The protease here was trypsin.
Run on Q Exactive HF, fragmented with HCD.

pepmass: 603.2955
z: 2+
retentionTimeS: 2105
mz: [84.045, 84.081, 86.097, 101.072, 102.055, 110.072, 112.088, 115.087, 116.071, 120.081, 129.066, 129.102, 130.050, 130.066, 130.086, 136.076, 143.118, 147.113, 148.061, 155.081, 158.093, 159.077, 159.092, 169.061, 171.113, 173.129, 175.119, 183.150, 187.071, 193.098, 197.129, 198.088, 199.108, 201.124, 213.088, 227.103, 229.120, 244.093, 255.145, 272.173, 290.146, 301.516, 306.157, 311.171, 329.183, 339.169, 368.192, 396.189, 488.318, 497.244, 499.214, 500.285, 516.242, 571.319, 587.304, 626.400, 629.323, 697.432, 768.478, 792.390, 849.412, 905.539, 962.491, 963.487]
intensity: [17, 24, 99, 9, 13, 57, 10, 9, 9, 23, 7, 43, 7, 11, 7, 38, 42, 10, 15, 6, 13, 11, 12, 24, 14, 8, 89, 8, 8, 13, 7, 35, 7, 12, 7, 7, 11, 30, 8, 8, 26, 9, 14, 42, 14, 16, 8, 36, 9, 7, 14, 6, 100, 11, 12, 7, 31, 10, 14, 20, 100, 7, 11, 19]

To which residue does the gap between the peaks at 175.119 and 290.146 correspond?
It works out to 115.027, which fits aspartate (D) (residue mass 115.027).

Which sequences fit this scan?
EGGIGYIPEDR
P(correct): 0.99

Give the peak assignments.
175.119 [y1], 290.146 [y2], 516.242 [y4], 629.323 [y5], 792.390 [y6], 849.412 [y7], 962.491 [y8], 187.071 [b2], 244.093 [b3], 158.093 [y1-NH3], 499.214 [y4-NH3], 169.061 [b2-H2O], 339.169 [b4-H2O], 396.189 [b5-H2O], 102.055 [a1], 159.077 [a2], 143.118 [GI-CO internal], 171.113 [GI internal], 199.108 [PE-CO internal], 227.103 [PE internal], 84.045 [imm. E-H2O], 86.097 [imm. L/I], 112.088 [imm. R-NH3], 136.076 [imm. Y]